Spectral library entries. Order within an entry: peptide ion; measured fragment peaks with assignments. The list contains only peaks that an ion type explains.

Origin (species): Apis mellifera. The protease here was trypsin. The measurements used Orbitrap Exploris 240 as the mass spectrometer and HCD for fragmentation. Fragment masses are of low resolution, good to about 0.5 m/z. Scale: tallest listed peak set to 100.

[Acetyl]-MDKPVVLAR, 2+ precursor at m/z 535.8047
104.13=4.0 "M immonium"
146.15=7.8 "a1+"
157.18=2.5 "y1-H2O+"
174.13=7.8 "b1+"
175.21=11.2 "y1+"
229.19=6.3 "y2-NH3+"
246.25=6.1 "y2+"
342.28=2.8 "y3-NH3+"
359.25=3.9 "y3+"
458.36=7.6 "y4+"
459.35=2.3 "y4+ iso1"
539.39=4.1 "y5-H2O+"
557.37=14.6 "y5+"
558.45=2.5 "y5+ iso1"
637.47=3.4 "y6-NH3+"
654.51=100.0 "y6+"
655.53=33.6 "y6+ iso1"
782.54=7.0 "y7+"
808.56=11.4 "b7-NH3+"
897.60=5.0 "y8+"
898.63=2.7 "y8+ iso1"
How sure: secure

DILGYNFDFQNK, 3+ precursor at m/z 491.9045
136.26=39.4 "Y immonium"
147.24=11.4 "y1+"
201.24=100.0 "a2+"
229.18=21.4 "b2+"
243.20=8.3 "y2-H2O+"
244.22=9.8 "y2-NH3+"
261.22=26.2 "y2+"
342.29=6.7 "b3+"
371.25=11.2 "y3-H2O+ or a4+"
372.25=15.8 "y3-NH3+"
389.28=7.9 "y3+"
399.22=10.8 "b4+"
536.34=18.5 "y4+"
537.30=5.9 "y4+ iso1"
651.37=12.8 "y5+"
652.37=5.6 "y5+ iso1"
How sure: secure

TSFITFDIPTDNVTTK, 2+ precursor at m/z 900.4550
147.19=13.9 "y1+"
171.16=29.9 "b2-H2O+"
189.14=16.1 "b2+"
230.22=13.3 "y2-H2O+"
318.22=89.1 "b3-H2O+"
336.21=34.3 "b3+"
349.20=23.4 "y3+"
431.32=13.6 "b4-H2O+ or y4-NH3+"
449.29=13.4 "b4+"
562.36=23.3 "y5+"
794.46=19.9 "b7-H2O+"
875.53=100.0 "y8+"
876.55=29.0 "y8+ iso1"
988.62=17.6 "y9+"
1103.68=17.5 "y10+"
1250.76=14.9 "y11+"
1351.82=22.6 "y12+"
How sure: secure

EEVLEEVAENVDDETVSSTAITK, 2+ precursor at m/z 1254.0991
147.14=10.6 "y1+"
231.14=15.2 "a2+"
241.17=29.1 "b2-H2O+"
248.24=35.3 "y2+"
259.14=100.0 "b2+"
330.17=11.2 "a3+"
340.24=40.5 "b3-H2O+"
358.18=78.1 "b3+"
359.17=12.4 "b3+ iso1"
361.26=22.8 "y3+"
432.27=18.6 "y4+"
443.31=22.4 "a4+"
453.22=23.7 "b4-H2O+"
471.29=35.4 "b4+"
533.35=17.6 "y5+"
572.31=16.3 "a5+"
582.30=20.2 "b5-H2O+"
600.39=22.2 "b5+"
620.43=32.1 "y6+"
707.46=60.2 "y7+"
708.36=13.3 "y7+ iso1"
711.39=15.2 "b6-H2O+"
729.37=29.8 "b6+"
800.47=11.4 "a7+"
806.54=19.6 "y8+"
828.47=16.8 "b7+"
907.58=19.8 "y9+"
1036.62=16.7 "y10+"
1151.72=22.2 "y11+"
1266.73=33.8 "y12+"
1267.67=14.8 "y12+ iso1"
1365.77=14.0 "y13+"
1479.86=19.7 "y14+"
1480.78=11.1 "y14+ iso1"
1608.77=12.8 "y15+"
1609.87=12.6 "y15+ iso1"
1679.91=40.5 "y16+"
1680.98=19.7 "y16+ iso1"
How sure: secure